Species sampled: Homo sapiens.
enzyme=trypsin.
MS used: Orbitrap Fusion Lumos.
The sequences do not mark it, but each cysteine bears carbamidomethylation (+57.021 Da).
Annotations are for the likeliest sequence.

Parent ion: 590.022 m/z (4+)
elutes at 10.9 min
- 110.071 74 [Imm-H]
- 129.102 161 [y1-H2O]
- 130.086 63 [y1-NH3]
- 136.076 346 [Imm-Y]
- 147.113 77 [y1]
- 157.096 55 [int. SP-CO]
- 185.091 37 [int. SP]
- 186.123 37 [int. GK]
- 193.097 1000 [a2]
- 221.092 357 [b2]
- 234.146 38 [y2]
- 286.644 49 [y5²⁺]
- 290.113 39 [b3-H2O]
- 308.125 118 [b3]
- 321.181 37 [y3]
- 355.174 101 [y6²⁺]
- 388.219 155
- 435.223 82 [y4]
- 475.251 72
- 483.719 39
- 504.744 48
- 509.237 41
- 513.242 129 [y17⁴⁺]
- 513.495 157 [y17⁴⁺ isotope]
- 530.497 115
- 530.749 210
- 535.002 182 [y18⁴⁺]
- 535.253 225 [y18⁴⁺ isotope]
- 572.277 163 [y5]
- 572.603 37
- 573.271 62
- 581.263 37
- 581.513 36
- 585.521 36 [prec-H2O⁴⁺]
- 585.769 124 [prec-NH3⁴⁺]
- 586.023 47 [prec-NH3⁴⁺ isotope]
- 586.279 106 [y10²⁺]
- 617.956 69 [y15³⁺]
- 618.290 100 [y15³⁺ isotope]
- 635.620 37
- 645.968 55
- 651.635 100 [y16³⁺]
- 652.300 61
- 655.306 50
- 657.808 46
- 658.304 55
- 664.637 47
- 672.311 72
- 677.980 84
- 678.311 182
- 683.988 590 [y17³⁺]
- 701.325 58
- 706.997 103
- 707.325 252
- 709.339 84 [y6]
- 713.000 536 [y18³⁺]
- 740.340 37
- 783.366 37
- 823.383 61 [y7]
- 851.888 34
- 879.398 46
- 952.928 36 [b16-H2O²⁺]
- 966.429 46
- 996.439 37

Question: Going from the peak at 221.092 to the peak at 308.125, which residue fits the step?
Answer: For a gap of 87.033, the match is serine (S), with residue mass 87.032.

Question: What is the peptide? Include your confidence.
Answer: GYSPTHREEEYGKNHHNSSK [99%]